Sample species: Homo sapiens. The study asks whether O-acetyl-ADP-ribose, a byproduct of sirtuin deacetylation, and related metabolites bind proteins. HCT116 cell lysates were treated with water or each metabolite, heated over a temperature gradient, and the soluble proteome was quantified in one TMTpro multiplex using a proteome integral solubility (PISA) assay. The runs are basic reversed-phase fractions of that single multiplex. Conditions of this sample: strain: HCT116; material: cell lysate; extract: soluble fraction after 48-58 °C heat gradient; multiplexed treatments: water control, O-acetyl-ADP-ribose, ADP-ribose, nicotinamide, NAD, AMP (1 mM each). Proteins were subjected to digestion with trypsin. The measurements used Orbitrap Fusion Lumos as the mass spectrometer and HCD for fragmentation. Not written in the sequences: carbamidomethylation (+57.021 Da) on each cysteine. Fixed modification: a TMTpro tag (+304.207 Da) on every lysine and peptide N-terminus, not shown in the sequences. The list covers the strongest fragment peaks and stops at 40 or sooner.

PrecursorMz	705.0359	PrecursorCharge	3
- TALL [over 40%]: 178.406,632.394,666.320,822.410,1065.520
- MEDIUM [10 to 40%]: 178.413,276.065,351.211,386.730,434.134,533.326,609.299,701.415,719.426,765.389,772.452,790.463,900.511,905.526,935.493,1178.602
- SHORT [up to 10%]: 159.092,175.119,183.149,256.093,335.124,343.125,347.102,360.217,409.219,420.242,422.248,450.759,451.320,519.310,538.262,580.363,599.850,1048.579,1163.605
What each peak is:
mz,ion
175.119,y_1 +R
409.219,y_3 +YA
538.262,y_4 +E
609.299,y_5 +A
666.320,y_6 +G
765.389,y_7 +V
822.410,y_8 +G
935.493,y_9 +L
1048.579,y_10 +L
1163.605,y_11 +D
420.242,b_1 +D
533.326,b_2 +L
632.394,b_3 +V
719.426,b_4 +S
790.463,b_5 +A
1065.520,b_7 +CD
1178.602,b_8 +L
701.415,b_4-H2O
772.452,b_5-H2O
276.065,internal CD
347.102,internal ACD
434.134,internal SACD
Match: DLVSACDLLGVGAEYAR
Confidence in the match: 0.99
PTMs: only the fixed ones | Molecular formula: C85[13C]7H150N22[15N]2O30S | Explained intensity: 70% | Bond coverage: 15 of 16 | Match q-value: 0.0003 | From protein: MAU2 chromatid cohesion factor homolog (MAU2, Q9Y6X3) | Taxon: Homo sapiens | Order not fixed by the main ion series: Y15-A16